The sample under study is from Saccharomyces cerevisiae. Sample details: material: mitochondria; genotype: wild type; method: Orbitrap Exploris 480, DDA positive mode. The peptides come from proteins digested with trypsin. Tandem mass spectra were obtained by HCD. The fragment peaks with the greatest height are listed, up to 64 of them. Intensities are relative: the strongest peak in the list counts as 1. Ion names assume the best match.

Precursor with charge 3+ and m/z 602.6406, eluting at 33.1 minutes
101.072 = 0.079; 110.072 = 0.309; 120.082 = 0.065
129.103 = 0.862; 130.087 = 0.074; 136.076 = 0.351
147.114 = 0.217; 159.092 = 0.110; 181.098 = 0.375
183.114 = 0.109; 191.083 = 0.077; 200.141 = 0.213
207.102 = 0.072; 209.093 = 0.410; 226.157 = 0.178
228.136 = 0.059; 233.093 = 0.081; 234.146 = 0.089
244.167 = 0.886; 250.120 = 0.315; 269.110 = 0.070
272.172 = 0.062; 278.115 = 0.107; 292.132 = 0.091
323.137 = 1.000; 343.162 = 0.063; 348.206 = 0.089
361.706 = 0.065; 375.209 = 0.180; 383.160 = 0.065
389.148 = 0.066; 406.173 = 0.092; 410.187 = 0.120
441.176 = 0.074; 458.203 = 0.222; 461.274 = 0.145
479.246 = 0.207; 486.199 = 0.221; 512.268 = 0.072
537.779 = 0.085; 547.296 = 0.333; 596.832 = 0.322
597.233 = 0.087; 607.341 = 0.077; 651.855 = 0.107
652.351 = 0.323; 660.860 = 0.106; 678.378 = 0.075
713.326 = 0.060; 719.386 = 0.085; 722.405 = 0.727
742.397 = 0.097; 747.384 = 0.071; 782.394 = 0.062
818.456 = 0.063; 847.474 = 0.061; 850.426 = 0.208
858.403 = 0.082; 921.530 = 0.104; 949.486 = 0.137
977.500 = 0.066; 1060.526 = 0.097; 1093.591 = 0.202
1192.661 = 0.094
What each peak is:
imm Q 101.072
imm H 110.072
y1-H2O 129.103
y1-NH3 130.087
imm Y 136.076
y1 147.114
a2 181.098
b2-H2O 191.083
int AK 200.141
b2 209.093
y2-H2O 226.157
int QV 228.136
y2 244.167
int NY-CO 250.120
int HM 269.110
int NY 278.115
int YQ 292.132
b3 323.137
int VGDA 343.162
int PLH 348.206
y6++ 361.706
y3 375.209
int NYQ 406.173
a4 458.203
y8++ 461.274
int PLHM 479.246
b4 486.199
y4 512.268
y10++ 547.296
y11++ 596.832
b5-NH3 597.233
y12-H2O++ 651.855
y12-NH3++ 652.351
y12++ 660.860
b6 713.326
y6 722.405
y13++ 742.397
y8 921.530
y10 1093.591
y11 1192.661
Likeliest peptide: (-17.03)-QPNYQVGDAKPLHMPK
Reliability: 99%
PTMs: cyclisation to pyroglutamate on the N-terminus
Formula: C81H124N22O23S
Precursor mass error: +3.8 ppm
Intensity explained: 82%
From protein: Large ribosomal subunit protein bL28m (MRPL24, P36525)
Neutral mass: 1804.900 Da